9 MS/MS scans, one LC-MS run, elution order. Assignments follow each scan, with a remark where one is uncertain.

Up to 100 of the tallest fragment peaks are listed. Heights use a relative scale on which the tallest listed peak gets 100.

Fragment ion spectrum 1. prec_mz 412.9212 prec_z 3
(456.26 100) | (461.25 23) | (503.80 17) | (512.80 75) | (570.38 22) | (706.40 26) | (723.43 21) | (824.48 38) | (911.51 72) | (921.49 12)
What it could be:
1. VILSTH(ox)LGRPK (moderate)
Neutral mass: 1235.742 Da
Peak labels: 456.26 [y8²⁺]; 503.80 [y9-H2O²⁺]; 512.80 [y9²⁺]; 570.38 [y5]; 706.40 [y6-NH3]; 723.43 [y6]; 824.48 [y7]; 911.51 [y8]

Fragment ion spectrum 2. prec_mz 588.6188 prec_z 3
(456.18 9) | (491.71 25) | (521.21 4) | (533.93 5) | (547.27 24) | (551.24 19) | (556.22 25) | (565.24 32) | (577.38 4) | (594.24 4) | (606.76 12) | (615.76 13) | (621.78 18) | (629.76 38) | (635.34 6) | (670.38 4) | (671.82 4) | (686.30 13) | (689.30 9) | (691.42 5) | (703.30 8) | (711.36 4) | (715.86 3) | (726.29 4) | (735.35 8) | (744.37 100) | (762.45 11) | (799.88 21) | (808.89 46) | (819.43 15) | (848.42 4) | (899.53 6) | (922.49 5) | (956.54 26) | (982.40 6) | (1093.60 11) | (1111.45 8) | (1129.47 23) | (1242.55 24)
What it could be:
1. FEGC(pam)YHGHANAFLVK (moderate)
Neutral mass: 1762.835 Da
Peak labels: 577.38 [y5]; 594.24 [b10²⁺]; 629.76 [b11²⁺]; 691.42 [y6]; 703.30 [b12²⁺]; 715.86 [y12²⁺]; 744.37 [y13²⁺]; 762.45 [y7]; 799.88 [y14-H2O²⁺]; 808.89 [y14²⁺]; 899.53 [y8]; 956.54 [y9]; 1093.60 [y10]

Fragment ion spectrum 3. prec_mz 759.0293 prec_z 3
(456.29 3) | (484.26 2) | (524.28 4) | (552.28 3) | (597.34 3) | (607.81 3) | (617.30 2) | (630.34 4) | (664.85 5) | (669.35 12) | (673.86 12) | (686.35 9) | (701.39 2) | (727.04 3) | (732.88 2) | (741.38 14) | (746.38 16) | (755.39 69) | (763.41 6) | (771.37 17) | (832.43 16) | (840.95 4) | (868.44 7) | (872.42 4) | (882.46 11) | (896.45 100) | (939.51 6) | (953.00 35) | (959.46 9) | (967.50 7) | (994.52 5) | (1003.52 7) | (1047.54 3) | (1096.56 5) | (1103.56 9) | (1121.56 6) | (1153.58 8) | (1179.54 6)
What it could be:
1. TLRPEPC(pam)VEGYSTPGGYSYK (weak)
Neutral mass: 2274.066 Da
Peak labels: 484.26 [b8²⁺]; 597.34 [b5]; 617.30 [y5]; 771.37 [y7]; 868.44 [b7]; 872.42 [y8]; 959.46 [y9]; 1096.56 [b9]; 1153.58 [b10]; 1179.54 [y11]

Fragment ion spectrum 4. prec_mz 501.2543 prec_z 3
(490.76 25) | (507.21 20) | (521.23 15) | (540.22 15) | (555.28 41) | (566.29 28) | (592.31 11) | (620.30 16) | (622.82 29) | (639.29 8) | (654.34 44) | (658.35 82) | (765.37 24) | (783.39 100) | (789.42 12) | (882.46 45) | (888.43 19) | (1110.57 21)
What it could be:
1. YEVDLVEVC(pam)HPK (moderate)
Neutral mass: 1500.741 Da
Peak labels: 507.21 [b4]; 555.28 [y4]; 620.30 [b5]; 654.34 [y5]; 765.37 [y6-H2O]; 783.39 [y6]; 882.46 [y7]; 1110.57 [y9]

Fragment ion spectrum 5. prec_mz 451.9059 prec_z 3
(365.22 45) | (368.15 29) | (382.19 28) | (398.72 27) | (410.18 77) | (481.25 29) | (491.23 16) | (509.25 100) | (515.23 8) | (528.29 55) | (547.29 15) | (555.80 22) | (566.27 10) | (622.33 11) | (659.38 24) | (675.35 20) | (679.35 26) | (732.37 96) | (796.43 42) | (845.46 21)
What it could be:
1. SGGHAVIGFYFAK (very strong)
Calculated monoisotopic mass: 1352.6877 Da | Share of listed intensity explained: 76% | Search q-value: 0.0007 | Neutral mass: 1352.696 Da | Residues whose order the peaks leave open: S1-A5, F11-K13
Peak labels: 365.22 [y3]; 382.19 [a5]; 410.18 [b5]; 481.25 [a6]; 491.23 [b6-H2O]; 509.25 [b6]; 515.23 [GFYF internal]; 528.29 [y4]; 622.33 [b7]; 675.35 [y5]; 679.35 [b8]; 732.37 [y6]; 845.46 [y7]

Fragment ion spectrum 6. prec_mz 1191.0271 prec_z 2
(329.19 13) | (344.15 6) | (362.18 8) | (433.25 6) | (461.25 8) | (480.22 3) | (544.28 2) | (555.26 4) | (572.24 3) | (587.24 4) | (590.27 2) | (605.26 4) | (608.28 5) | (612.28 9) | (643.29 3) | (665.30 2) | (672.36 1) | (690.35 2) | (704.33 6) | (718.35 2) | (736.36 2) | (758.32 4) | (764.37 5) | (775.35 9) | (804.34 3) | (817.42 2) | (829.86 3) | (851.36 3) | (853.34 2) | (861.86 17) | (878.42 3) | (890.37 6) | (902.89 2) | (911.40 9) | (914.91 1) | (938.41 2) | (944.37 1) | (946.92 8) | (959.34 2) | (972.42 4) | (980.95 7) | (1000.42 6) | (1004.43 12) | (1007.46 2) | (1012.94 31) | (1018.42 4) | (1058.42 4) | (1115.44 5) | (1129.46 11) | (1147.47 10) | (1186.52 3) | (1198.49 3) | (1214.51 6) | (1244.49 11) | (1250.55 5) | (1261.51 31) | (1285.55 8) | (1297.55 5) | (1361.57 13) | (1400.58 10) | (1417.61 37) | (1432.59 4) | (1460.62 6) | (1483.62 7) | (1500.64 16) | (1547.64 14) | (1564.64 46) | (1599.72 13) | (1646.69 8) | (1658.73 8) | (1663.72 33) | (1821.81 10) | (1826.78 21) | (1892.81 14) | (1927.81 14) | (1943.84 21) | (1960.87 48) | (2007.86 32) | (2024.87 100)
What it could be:
1. GADIPTYVM(ox)GVNEQDYGHDVAN (very strong)
Calculated monoisotopic mass: 2380.0278 Da | Share of listed intensity explained: 68% | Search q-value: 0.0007 | Neutral mass: 2380.040 Da | Residues whose order the peaks leave open: G1-I4, T6-Y7, G10-V11, H18-N22
Peak labels: 555.26 [y5]; 608.28 [PTYVM(ox) internal]; 612.28 [y6]; 665.30 [PTYVM(ox)G internal]; 690.35 [a7]; 718.35 [b7]; 758.32 [y7-NH3]; 775.35 [y7]; 817.42 [b8]; 890.37 [y8]; 980.95 [y18-CH4SO²⁺]; 1000.42 [y9-H2O]; 1004.43 [y18-NH3²⁺]; 1012.94 [y18²⁺]; 1018.42 [y9]; 1129.46 [y10-H2O]; 1147.47 [y10]; 1244.49 [y11-NH3]; 1261.51 [y11]; 1400.58 [y13-NH3]; 1417.61 [y13]; 1500.64 [y14-CH4SO]; 1547.64 [y14-NH3]; 1564.64 [y14]; 1599.72 [y15-CH4SO]; 1646.69 [y15-NH3]; 1663.72 [y15]; 1826.78 [b17]; 1927.81 [y17]; 1960.87 [y18-CH4SO]; 2007.86 [y18-NH3]; 2024.87 [y18]

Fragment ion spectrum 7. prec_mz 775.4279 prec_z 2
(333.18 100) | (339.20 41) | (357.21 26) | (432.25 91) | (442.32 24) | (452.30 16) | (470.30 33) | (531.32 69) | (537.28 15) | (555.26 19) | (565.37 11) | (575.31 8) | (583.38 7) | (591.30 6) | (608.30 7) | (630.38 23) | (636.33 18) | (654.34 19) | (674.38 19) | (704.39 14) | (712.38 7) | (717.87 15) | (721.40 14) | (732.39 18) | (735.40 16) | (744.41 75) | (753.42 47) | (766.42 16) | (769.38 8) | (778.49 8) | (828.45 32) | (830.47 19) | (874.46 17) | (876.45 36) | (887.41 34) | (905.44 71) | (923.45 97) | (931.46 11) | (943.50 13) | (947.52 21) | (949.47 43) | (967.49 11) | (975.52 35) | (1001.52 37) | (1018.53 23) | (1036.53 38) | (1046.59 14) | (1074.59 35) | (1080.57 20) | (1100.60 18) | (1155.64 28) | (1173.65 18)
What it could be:
1. GVSLLLPTDVVVADK with an aluminium ion in place of three protons (+23.958 Da) (unlocalised) (strong)
Organism: Arabidopsis thaliana | Neutral mass: 1548.841 Da
Peak labels: 333.18 [y3]; 339.20 [b4-H2O]; 357.21 [b4]; 432.25 [y4]; 452.30 [b5-H2O]; 470.30 [b5]; 531.32 [y5]; 565.37 [b6-H2O]; 583.38 [b6]; 630.38 [y6]; 766.42 [precursor-H2O²⁺]; 769.38 [y7]; 949.47 [y9-H2O]; 967.49 [y9]; 1001.52 [b10-H2O]; 1080.57 [y10]; 1100.60 [b11-H2O]

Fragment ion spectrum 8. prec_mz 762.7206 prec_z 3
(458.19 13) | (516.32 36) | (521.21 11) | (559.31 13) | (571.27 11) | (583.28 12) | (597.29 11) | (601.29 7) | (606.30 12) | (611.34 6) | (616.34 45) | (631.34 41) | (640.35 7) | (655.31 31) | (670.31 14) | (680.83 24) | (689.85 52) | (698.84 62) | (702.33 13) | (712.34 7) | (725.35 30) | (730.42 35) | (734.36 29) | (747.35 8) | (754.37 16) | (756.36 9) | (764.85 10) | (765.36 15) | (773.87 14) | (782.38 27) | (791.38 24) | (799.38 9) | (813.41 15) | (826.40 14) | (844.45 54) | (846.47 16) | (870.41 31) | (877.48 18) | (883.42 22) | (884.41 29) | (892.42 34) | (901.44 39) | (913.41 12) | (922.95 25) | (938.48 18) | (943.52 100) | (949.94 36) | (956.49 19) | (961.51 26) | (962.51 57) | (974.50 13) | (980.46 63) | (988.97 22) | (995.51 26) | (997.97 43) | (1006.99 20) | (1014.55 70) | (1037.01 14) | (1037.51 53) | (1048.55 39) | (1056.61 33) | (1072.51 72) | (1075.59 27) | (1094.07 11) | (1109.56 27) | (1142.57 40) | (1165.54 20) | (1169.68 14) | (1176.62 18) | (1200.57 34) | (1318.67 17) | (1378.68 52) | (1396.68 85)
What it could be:
1. IVLDGYNAPVTAGNFVDLVER, carrying an aluminium ion in place of three protons (+23.958 Da) at an undetermined site (weak)
Neutral mass: 2285.140 Da
Peak labels: 516.32 [y4]; 655.31 [y5]; 754.37 [y6]; 813.41 [y15²⁺]; 883.42 [y7-H2O]; 884.41 [y7-NH3]; 901.44 [y7]; 1037.51 [y19²⁺]; 1072.51 [y9]

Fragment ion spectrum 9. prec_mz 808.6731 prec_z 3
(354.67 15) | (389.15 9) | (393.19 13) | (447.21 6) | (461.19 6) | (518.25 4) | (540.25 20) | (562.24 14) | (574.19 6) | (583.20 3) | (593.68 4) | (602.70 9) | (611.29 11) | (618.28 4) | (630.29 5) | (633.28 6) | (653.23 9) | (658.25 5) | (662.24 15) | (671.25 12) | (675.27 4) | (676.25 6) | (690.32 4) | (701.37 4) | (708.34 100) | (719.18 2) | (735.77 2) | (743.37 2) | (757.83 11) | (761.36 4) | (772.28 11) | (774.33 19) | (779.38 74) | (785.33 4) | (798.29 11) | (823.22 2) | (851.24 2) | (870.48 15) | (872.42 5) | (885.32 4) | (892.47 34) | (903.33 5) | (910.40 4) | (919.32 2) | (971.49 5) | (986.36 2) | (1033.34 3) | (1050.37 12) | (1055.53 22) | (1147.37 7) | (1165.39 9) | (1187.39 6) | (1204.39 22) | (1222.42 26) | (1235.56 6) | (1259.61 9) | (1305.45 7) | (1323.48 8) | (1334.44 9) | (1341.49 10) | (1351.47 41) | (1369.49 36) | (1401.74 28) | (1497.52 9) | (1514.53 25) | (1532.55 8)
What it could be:
1. QYNLDNMM(ox)DGFYIAPAFMDK with an aluminium ion in place of three protons (+23.958 Da); the site is not settled (strong)
2. QYNLDNM(ox)MDGFYIAPAFMDK + an aluminium ion in place of three protons (+23.958 Da) (site open) (very weak)
Localization is not certain.
Neutral mass: 2422.997 Da
Peak labels, taking the likeliest candidate: 354.67 [y6²⁺]; 389.15 [b3-NH3]; 447.21 [PAFM internal]; 540.25 [y4]; 562.24 [PAFMD internal]; 611.29 [y5]; 658.25 [b5]; 690.32 [y6-H2O]; 708.34 [y6]; 761.36 [y7-H2O]; 772.28 [b6]; 779.38 [y7]; 885.32 [b7-H2O]; 892.47 [y8]; 903.33 [b7]; 1033.34 [b8-NH3]; 1050.37 [b8]; 1055.53 [y9]; 1147.37 [b9-H2O]; 1165.39 [b9]; 1204.39 [b10-H2O]; 1222.42 [b10]; 1259.61 [y11]; 1341.49 [a11]; 1351.47 [b11-H2O]; 1369.49 [b11]; 1514.53 [b12-H2O]; 1532.55 [b12]

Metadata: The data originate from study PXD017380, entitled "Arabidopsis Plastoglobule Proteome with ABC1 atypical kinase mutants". The analysed material came from Arabidopsis thaliana. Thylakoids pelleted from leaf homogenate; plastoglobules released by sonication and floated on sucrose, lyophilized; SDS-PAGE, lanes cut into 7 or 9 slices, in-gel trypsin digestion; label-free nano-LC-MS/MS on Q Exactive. Sample details: strain: Col-0; time: 2.5 weeks growth; medium: soil, 16 hour photoperiod. Digestion protease: trypsin. Which instrument? Q Exactive.